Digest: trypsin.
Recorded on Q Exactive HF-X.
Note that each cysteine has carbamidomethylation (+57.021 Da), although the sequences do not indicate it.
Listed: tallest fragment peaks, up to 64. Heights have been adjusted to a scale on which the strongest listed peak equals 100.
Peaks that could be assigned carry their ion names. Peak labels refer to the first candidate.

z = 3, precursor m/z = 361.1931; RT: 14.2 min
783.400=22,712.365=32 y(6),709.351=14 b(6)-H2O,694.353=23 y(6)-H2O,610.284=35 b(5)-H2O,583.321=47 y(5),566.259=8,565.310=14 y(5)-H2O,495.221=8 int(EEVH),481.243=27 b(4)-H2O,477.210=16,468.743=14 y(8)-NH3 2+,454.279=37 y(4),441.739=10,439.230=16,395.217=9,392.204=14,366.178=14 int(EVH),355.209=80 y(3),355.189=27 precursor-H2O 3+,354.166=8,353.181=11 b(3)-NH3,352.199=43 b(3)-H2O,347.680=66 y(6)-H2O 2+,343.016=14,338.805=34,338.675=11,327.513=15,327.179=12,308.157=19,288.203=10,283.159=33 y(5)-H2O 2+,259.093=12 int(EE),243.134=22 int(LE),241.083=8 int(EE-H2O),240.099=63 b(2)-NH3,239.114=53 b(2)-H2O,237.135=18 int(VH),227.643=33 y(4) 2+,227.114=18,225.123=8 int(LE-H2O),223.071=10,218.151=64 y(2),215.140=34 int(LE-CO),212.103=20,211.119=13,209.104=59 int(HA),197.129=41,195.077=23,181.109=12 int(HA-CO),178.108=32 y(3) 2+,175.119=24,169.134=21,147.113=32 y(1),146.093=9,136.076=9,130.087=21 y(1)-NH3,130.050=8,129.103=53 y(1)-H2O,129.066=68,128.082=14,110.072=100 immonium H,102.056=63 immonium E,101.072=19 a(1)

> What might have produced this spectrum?
QQLEEVHAK (0.99)

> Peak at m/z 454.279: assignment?
The signal at m/z 454.279 corresponds to y(4), namely the last 4 residues (VHAK), charge 1+.